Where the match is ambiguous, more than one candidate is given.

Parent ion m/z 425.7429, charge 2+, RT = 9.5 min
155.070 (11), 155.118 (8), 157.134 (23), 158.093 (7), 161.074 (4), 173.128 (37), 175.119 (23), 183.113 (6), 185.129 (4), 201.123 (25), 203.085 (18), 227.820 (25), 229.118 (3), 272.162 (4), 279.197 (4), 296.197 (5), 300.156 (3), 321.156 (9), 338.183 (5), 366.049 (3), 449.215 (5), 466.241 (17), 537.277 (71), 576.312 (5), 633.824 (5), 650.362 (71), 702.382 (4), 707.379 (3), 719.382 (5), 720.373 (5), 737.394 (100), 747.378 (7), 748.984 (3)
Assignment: LSLAQYR
How sure: 99%
Modified residues: none; Chemical formula: C38H63N11O11; Monoisotopic mass: 849.4709 Da; Explained intensity: 80%; Backbone bonds with an ion: 6 of 6; Residues the ladder does not order: none
Fragment matches:
  737.394 y6
  537.277 y4
  650.362 y5
  173.128 a2
  201.123 b2
  157.134 LA-CO internal
  175.119 y1
  466.241 y3
  321.156 y2-NH3
  158.093 y1-NH3
  183.113 b2-H2O
  338.183 y2
  449.215 y3-NH3
  720.373 y6-NH3
  296.197 b3-H2O
  719.382 y6-H2O
  185.129 LA internal
  272.162 SLA internal

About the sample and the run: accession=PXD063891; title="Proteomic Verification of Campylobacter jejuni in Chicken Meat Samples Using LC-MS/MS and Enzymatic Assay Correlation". Colonies lysed in urea or SDS loading buffer with heat, short SDS-PAGE stacking into one band, in-gel trypsin digestion, desalting; nanoLC C18 20-min gradient, Orbitrap Exploris 240 positive mode DDA. Experimental condition: material: bacterial colonies isolated from retail chicken meat; medium: selective agar, microaerobic, 37 °C; extract: whole-cell lysate, in-gel trypsin digest. Enzyme used for proteolysis: trypsin. Source instrument: Orbitrap Exploris 240.